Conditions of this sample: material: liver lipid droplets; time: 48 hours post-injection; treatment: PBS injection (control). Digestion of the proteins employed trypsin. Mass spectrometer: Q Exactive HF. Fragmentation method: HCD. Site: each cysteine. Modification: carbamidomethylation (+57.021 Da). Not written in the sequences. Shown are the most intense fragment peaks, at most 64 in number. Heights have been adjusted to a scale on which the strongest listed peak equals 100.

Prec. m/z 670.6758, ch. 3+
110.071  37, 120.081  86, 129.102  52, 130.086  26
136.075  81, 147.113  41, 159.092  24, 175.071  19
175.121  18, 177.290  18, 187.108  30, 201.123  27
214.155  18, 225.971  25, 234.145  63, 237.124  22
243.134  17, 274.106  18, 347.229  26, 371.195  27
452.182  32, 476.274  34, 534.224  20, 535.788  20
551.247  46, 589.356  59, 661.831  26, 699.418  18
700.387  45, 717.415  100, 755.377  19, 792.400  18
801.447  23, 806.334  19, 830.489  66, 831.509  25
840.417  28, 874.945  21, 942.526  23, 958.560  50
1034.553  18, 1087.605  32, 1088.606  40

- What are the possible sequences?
  SSYNVGESVEQIQLEISK, probability 99%

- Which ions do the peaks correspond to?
  129.102: y1-H2O
130.086: y1-NH3
136.075: immonium Y
147.113: y1
175.071: b2
187.108: int SV
201.123: int IS
234.145: y2
243.134: int LE
274.106: int GES
347.229: y3
371.195: int EQI
452.182: b4
476.274: y4
534.224: b5-NH3
535.788: y9-NH3++
551.247: b5
589.356: y5
700.387: y6-NH3
717.415: y6
806.334: b8-H2O
958.560: y8
1087.605: y9
1088.606: y9 isotope